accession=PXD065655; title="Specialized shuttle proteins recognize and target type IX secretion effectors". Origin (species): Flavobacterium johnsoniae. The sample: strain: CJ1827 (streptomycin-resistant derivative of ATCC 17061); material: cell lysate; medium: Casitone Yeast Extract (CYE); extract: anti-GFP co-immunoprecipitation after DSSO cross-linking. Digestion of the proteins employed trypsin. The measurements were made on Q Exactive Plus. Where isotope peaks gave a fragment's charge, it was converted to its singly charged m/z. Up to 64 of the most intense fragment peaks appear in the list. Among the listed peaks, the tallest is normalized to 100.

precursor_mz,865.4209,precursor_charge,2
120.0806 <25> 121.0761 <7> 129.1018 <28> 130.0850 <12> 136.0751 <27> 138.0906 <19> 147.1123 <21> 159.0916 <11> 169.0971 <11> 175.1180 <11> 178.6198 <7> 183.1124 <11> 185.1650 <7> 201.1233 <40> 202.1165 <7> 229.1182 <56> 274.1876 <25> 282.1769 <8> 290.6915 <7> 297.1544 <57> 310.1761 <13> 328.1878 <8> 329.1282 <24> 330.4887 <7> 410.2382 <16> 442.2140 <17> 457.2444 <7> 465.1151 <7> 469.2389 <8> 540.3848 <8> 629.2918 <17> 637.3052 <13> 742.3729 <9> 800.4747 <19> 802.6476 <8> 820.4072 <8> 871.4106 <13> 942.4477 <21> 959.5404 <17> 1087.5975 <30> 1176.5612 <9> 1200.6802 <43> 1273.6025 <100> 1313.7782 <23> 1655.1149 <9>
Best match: EVVEPAYAEIGN[Deamidated]YFK
Estimated probability: 98%
Other contenders: none
PTMs: deamidation on N12
Elemental formula: C81H116N16O26
Calculated monoisotopic mass: 1728.8247 Da
Precursor mass error: +1.5 ppm
From protein: WG containing repeat-containing protein (SAMN05444388_101841, A0A1M5HFM2)
Residues: 175-189
Neutral mass: 1728.827 Da
Residues whose order the peaks leave open: E1-V2, A6-Y7, G11-N12, Y13-F14
Ion assignments: b12 = 1273.6025, b2 = 229.1182, a2 = 201.1233, y1-18 = 129.1018, imm Y = 136.0751, imm F = 120.0806, y8 = 942.4477, y1 = 147.1123, y5 = 629.2918, y11^2 = 637.3052, y7 = 871.4106, b3-18 = 310.1761, y1-17 = 130.0850, internal-PA = 169.0971, y10 = 1176.5612, y6 = 742.3729, b3 = 328.1878, y3 = 457.2444